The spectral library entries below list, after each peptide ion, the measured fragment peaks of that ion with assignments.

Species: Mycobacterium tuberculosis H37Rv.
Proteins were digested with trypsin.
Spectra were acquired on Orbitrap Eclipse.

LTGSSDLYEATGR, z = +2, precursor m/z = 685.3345
Mz 120.081 Int 46
Mz 125.107 Int 39
Mz 136.076 Int 48 (imm. Y)
Mz 142.122 Int 113
Mz 152.107 Int 62
Mz 159.076 Int 55 (TG internal)
Mz 169.133 Int 56
Mz 175.119 Int 147 (y1)
Mz 181.662 Int 63
Mz 187.144 Int 330 (a2)
Mz 197.128 Int 83 (b2-H2O)
Mz 215.139 Int 151 (b2)
Mz 230.114 Int 80 (ATG internal)
Mz 232.141 Int 92 (y2)
Mz 240.135 Int 101
Mz 254.150 Int 119 (b3-H2O)
Mz 284.096 Int 40
Mz 330.192 Int 169
Mz 333.189 Int 115 (y3)
Mz 341.017 Int 51
Mz 356.070 Int 51
Mz 359.031 Int 70
Mz 384.153 Int 49
Mz 404.227 Int 192 (y4)
Mz 412.287 Int 40
Mz 422.150 Int 141
Mz 429.090 Int 50
Mz 429.719 Int 63
Mz 430.095 Int 59
Mz 430.296 Int 164
Mz 472.693 Int 124
Mz 495.684 Int 63
Mz 500.341 Int 106
Mz 504.692 Int 619
Mz 518.349 Int 132
Mz 533.270 Int 276 (y5)
Mz 543.242 Int 48 (b6-H2O)
Mz 597.356 Int 88
Mz 621.178 Int 45
Mz 621.346 Int 48
Mz 628.794 Int 45 (y12²⁺)
Mz 639.189 Int 43
Mz 649.281 Int 66
Mz 649.388 Int 92
Mz 667.393 Int 228
Mz 696.333 Int 537 (y6)
Mz 704.306 Int 47
Mz 779.295 Int 48
Mz 809.420 Int 292 (y7)
Mz 810.410 Int 91
Mz 843.298 Int 58
Mz 844.440 Int 43
Mz 911.317 Int 57
Mz 924.443 Int 312 (y8)
Mz 944.378 Int 135
Mz 1008.377 Int 306
Mz 1011.475 Int 374 (y9)
Mz 1098.508 Int 218 (y10)
Mz 1137.524 Int 53 (y11-H2O)
Mz 1138.511 Int 46
Mz 1155.529 Int 1000 (y11)
Mz 1222.524 Int 43
Mz 1256.581 Int 209 (y12)
Mz 1266.538 Int 43
Confidence in the match: 99%

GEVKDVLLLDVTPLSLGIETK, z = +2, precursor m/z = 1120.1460
Mz 120.178 Int 20
Mz 125.226 Int 21
Mz 129.102 Int 209 (y1-H2O)
Mz 132.269 Int 28
Mz 156.606 Int 28
Mz 159.076 Int 30 (a2)
Mz 181.651 Int 52
Mz 181.669 Int 69
Mz 187.071 Int 67 (b2)
Mz 194.171 Int 36
Mz 226.119 Int 42
Mz 228.171 Int 45
Mz 244.130 Int 56
Mz 248.161 Int 80 (y2)
Mz 264.603 Int 32
Mz 280.166 Int 57 (VTP-H2O internal)
Mz 286.166 Int 45
Mz 298.176 Int 46 (VTP internal)
Mz 322.895 Int 35
Mz 328.187 Int 82 (DVL internal)
Mz 330.192 Int 1000
Mz 343.197 Int 92 (VKD internal)
Mz 359.194 Int 54 (y3-H2O)
Mz 371.232 Int 41 (LSLG internal)
Mz 414.237 Int 44 (b4)
Mz 427.247 Int 47
Mz 456.286 Int 37
Mz 457.255 Int 151
Mz 511.261 Int 40 (b5-H2O)
Mz 517.279 Int 43
Mz 529.265 Int 116 (b5)
Mz 547.309 Int 84 (y5)
Mz 600.342 Int 38
Mz 628.331 Int 84 (b6)
Mz 642.336 Int 45
Mz 660.391 Int 45 (y6)
Mz 684.000 Int 37
Mz 741.413 Int 40 (b7)
Mz 747.430 Int 100 (y7)
Mz 939.555 Int 36 (y9-H2O)
Mz 957.567 Int 159 (y9)
Mz 1058.589 Int 50 (y10)
Mz 1386.792 Int 57
Mz 1954.618 Int 40
Confidence in the match: 99%

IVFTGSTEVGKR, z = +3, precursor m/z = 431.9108
Mz 110.071 Int 130
Mz 120.081 Int 814 (imm. F)
Mz 129.102 Int 153
Mz 130.086 Int 85
Mz 141.102 Int 121
Mz 147.113 Int 126
Mz 155.082 Int 94
Mz 158.092 Int 79 (y1-NH3)
Mz 169.097 Int 96
Mz 175.119 Int 478 (y1)
Mz 176.107 Int 361
Mz 182.092 Int 90
Mz 185.165 Int 664 (a2)
Mz 187.144 Int 114
Mz 201.124 Int 94
Mz 212.103 Int 88
Mz 213.160 Int 168 (b2)
Mz 218.150 Int 98
Mz 219.150 Int 129
Mz 221.129 Int 291 (FT-CO internal)
Mz 231.077 Int 132
Mz 235.109 Int 392
Mz 246.156 Int 207
Mz 249.124 Int 238 (FT internal)
Mz 288.203 Int 80
Mz 291.672 Int 72
Mz 300.677 Int 238
Mz 302.149 Int 383
Mz 304.176 Int 124
Mz 315.053 Int 84
Mz 325.198 Int 78
Mz 343.209 Int 81 (y3-NH3)
Mz 345.225 Int 153
Mz 360.236 Int 206 (y3)
Mz 362.026 Int 72
Mz 365.220 Int 86
Mz 387.272 Int 299
Mz 388.717 Int 112 (y7²⁺)
Mz 415.208 Int 90
Mz 417.229 Int 200 (y8²⁺)
Mz 423.248 Int 246
Mz 454.242 Int 273
Mz 458.748 Int 85 (y9-H2O²⁺)
Mz 459.306 Int 309 (y4)
Mz 463.269 Int 76
Mz 466.267 Int 273
Mz 467.753 Int 251 (y9²⁺)
Mz 500.356 Int 133
Mz 503.295 Int 384
Mz 517.277 Int 108
Mz 541.288 Int 108 (y10²⁺)
Mz 562.289 Int 82
Mz 565.336 Int 229
Mz 588.349 Int 199 (y5)
Mz 600.349 Int 575
Mz 648.315 Int 149
Mz 664.404 Int 134
Mz 665.335 Int 79
Mz 689.396 Int 229 (y6)
Mz 776.425 Int 237 (y7)
Mz 815.430 Int 72
Mz 816.430 Int 75 (y8-NH3)
Mz 833.450 Int 1000 (y8)
Mz 934.496 Int 442 (b9)
Confidence in the match: 99%